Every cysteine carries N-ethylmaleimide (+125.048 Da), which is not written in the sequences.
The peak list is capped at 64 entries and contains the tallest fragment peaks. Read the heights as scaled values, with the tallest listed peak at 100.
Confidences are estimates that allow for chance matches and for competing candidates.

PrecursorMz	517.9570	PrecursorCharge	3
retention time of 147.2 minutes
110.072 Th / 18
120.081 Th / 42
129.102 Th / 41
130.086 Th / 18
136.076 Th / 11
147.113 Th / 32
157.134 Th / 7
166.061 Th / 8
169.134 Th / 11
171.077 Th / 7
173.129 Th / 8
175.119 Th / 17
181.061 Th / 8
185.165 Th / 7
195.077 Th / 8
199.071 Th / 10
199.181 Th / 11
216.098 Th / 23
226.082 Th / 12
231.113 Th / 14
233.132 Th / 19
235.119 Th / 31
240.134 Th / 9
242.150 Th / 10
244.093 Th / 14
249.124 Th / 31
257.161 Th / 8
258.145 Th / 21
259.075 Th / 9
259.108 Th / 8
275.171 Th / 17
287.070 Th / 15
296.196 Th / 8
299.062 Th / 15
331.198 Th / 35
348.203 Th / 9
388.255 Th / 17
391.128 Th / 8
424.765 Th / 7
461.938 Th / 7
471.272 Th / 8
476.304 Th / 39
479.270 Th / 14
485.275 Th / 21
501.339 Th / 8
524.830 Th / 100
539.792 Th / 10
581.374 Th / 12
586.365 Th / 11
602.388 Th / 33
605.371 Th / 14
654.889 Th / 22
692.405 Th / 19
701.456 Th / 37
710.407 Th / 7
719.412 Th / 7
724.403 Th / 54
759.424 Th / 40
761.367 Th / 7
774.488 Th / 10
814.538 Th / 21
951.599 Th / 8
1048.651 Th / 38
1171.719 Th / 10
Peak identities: 147.113 is y1 +K; 275.171 is y2 +Q; 388.255 is y3 +L; 501.339 is y4 +L; 602.388 is y5 +T; 701.456 is y6 +V; 814.538 is y7 +I; 951.599 is y8 +H; 476.304 is y8²⁺; 1048.651 is y9 +P; 524.830 is y9²⁺; 581.374 is y10²⁺ +I; 654.889 is y11²⁺ +M[Oxidation]; 719.412 is y12²⁺ +E; 244.093 is b2 +NE; 391.128 is b3 +M[Oxidation]; 129.102 is y1-H2O; 130.086 is y1-NH3; 257.161 is y2-H2O; 258.145 is y2-NH3; 710.407 is y12-H2O²⁺; 226.082 is b2-H2O; 216.098 is a2; 235.119 is internal-PH; 242.150 is internal-LQ; 348.203 is internal-IPH; 110.072 is imm. H
Ranking:
1. NEM[Oxidation]IPHIVTLLQK, 0.99
Modifications: oxidation on M3; Chemical formula: C69H118N18O20S; Calculated monoisotopic mass: 1550.8490 Da; Share of listed intensity explained: 53%; Backbone bonds with an ion: 12 of 12; Protein: Unconventional myosin ID (Myo31DF, Q23978); Position in protein: 690-702; Species: Drosophila melanogaster

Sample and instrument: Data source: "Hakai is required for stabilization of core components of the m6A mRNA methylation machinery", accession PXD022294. The sample is from Drosophila melanogaster. Recorded for this sample: strain: S2R+; material: cells; genotype: control knockdown (lacZ dsRNA). Protease used: trypsin. How were the spectra acquired? On Q Exactive Plus, using HCD.